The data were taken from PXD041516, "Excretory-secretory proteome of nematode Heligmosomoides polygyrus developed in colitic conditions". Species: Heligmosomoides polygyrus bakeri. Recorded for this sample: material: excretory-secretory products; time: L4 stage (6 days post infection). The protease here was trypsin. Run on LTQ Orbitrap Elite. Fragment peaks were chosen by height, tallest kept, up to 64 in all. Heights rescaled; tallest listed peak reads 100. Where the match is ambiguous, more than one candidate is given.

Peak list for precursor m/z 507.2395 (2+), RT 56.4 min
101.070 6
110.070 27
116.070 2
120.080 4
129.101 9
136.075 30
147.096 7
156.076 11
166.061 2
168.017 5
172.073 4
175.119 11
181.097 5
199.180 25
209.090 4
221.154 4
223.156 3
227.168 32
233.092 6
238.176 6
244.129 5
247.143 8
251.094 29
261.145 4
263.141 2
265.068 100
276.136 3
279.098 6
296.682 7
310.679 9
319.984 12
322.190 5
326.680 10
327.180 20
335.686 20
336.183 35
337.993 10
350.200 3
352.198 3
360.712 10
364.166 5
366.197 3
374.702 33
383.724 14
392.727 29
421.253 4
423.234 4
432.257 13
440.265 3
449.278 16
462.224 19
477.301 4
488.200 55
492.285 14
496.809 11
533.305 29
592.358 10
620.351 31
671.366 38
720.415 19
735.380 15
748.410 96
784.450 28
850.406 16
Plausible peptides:
  YDNEAVFR | 0.90
Calculated monoisotopic mass: 1012.4614 Da | Share of listed intensity explained: 9% | Backbone bonds with an ion: 5 of 7 | Organism: Heligmosomoides polygyrus | Observed mass: 1012.464 Da | Stretches of unproven order: N3-A5
Assignments:
m/z 175.119: y1
m/z 322.190: y2
m/z 421.253: y3
m/z 735.380: y6
m/z 850.406: y7
m/z 279.098: b2
m/z 120.080: imm F
m/z 136.075: imm Y